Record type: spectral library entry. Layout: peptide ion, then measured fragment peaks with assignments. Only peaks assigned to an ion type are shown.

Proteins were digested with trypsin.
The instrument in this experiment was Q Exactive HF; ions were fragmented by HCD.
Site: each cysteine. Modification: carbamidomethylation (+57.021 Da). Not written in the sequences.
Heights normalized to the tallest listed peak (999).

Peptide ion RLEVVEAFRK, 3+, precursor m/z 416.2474
120.081 313 immonium F
129.102 428 y1-H2O
130.087 132 y1-NH3
147.113 209 y1
191.119 60 b3-H2O++
201.124 134 internal EV-CO
229.120 69 internal EV
270.192 118 b2
286.189 74 y2-NH3
371.242 85 a3
399.236 999 b3
450.285 162 y3
470.310 356 a4
498.303 958 b4
521.321 398 y4
569.380 139 a5
597.374 215 b5
632.348 205 y5-H2O
650.361 564 y5
726.414 71 b6
749.434 121 y6
P(correct): 0.99

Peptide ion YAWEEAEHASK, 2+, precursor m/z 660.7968
129.102 153 y1-H2O
130.086 56 y1-NH3
136.076 837 immonium Y
147.113 111 y1
159.092 999 immonium W
207.113 485 a2
209.104 61 internal HA
234.145 90 y2
235.108 176 b2
288.135 50 internal WE-CO
305.182 78 y3
316.129 79 internal WE
338.146 44 internal AEH
421.187 48 b3
442.242 165 y4
571.283 74 y5
642.320 164 y6
753.353 78 y7-H2O
771.364 299 y7
882.396 107 y8-H2O
900.406 384 y8
1086.485 256 y9
1157.522 88 y10
P(correct): 0.99

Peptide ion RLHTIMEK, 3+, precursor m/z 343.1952
127.087 59 b2-NH3++
129.102 999 y1-H2O
130.086 674 y1-NH3
147.113 539 y1
187.144 277 internal TI-CO
197.129 47 internal TI-H2O
215.139 126 internal TI
233.096 73 internal ME-CO
242.198 165 a2
258.145 248 y2-H2O
261.090 74 internal ME
270.192 266 b2
276.156 205 y2
379.258 86 a3
407.194 205 y3
407.252 263 b3
490.288 104 b4-H2O
508.297 155 b4
520.275 69 y4
593.390 57 a5
621.393 96 b5
752.421 39 b6
P(correct): 0.99

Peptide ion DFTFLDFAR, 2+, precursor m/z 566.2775
120.081 889 immonium F
158.093 48 y1-NH3
175.119 227 y1
221.129 209 internal FT-CO
229.131 48 y2-NH3
231.114 43 internal FT-H2O
235.108 999 a2
246.156 41 y2
249.124 86 internal FT
263.103 246 b2
346.140 151 b3-H2O
364.151 76 b3
393.225 296 y3
508.252 220 y4
621.336 388 y5
768.404 309 y6
869.451 317 y7
P(correct): 0.99

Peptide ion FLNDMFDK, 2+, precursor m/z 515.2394
120.081 999 immonium F
129.102 128 y1-H2O
130.086 52 y1-NH3
147.113 91 y1
228.135 14 internal LN
230.077 66 internal ND
233.165 261 a2
261.160 29 b2
262.139 67 y2
343.161 26 internal LND
361.118 61 internal NDM
394.143 15 internal DMF
409.210 64 y3
540.249 43 y4
655.272 25 y5
769.318 105 y6
882.402 38 y7
P(correct): 0.99